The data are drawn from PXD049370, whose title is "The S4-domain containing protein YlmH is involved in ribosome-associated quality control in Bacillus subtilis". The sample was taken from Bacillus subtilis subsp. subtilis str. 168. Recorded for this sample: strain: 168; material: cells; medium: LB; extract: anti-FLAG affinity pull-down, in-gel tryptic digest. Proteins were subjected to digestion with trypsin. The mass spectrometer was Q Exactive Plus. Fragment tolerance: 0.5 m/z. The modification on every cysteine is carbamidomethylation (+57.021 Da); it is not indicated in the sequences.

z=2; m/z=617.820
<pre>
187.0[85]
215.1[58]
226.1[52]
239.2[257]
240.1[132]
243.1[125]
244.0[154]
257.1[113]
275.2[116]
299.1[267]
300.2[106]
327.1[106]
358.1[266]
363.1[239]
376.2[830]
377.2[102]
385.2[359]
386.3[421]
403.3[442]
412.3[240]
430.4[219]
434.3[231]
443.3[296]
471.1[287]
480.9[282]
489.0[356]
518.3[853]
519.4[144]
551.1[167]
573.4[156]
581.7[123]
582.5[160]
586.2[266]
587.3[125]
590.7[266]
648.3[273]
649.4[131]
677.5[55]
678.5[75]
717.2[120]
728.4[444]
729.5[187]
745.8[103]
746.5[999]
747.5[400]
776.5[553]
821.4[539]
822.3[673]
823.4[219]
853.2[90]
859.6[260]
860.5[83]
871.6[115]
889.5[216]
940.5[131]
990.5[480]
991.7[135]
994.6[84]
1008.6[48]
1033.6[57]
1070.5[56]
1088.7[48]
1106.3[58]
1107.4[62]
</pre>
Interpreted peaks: b2-H2O at 257.1, b2 at 275.2, b3 at 376.2, b3 iso1 at 377.2, y3-H2O at 385.2, y3-NH3 at 386.3, y3 at 403.3, y7(2+) at 430.4, y8(2+) at 480.9, y4 at 518.3, y4 iso1 at 519.4, y6 at 746.5, y6 iso1 at 747.5, y7 at 859.6, y7 iso1 at 860.5, b9-H2O at 1070.5, b9 at 1088.7
Top hit: [Gln->pyro-Glu]-QYTLEVDQKK
P(correct): 99%
PTMs: cyclisation to pyroglutamate on the N-terminus | Molecular formula: C55H87N13O19 | Theoretical neutral mass: 1233.6241 Da | Source protein: HTH-type transcriptional regulator LrpC (lrpC, P96582) | Protein positions: 51-60 | Taxon: Bacillus subtilis | Precursor neutral mass: 1233.625 Da | Residues the ladder does not order: Q1-Y2, E5-V6, Q8-K9